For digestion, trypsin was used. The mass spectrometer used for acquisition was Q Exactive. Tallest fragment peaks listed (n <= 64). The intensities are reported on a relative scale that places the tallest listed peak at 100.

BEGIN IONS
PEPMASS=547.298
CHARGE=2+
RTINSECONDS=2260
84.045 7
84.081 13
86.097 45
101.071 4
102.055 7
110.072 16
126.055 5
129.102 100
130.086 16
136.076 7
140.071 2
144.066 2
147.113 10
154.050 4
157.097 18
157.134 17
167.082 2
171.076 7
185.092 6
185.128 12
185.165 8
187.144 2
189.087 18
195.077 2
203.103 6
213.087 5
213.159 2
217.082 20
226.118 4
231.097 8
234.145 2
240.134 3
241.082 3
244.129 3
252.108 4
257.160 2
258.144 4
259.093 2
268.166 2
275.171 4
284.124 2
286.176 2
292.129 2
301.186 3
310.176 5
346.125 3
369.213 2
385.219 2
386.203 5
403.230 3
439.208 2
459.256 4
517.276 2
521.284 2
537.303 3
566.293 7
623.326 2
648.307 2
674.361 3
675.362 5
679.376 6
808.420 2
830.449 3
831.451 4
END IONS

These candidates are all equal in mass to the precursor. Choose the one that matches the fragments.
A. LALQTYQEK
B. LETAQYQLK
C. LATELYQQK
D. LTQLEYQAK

The answer is LATELYQQK, option C.

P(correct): 99%
Assigned peaks:
147.113,y_1+
275.171,y_2+
403.230,y_3+
566.293,y_4+
679.376,y_5+
808.420,y_6+
185.128,b_2+
286.176,b_3+
129.102,y_1-H2O+
130.086,y_1-NH3+
257.160,y_2-H2O+
258.144,y_2-NH3+
385.219,y_3-H2O+
386.203,y_3-NH3+
268.166,b_3-H2O+
157.134,a_2+
84.045,imm(E-H2O)
84.081,imm(K-NH3)
86.097,imm(L/I)
101.071,imm(Q)
102.055,imm(E)
136.076,imm(Y)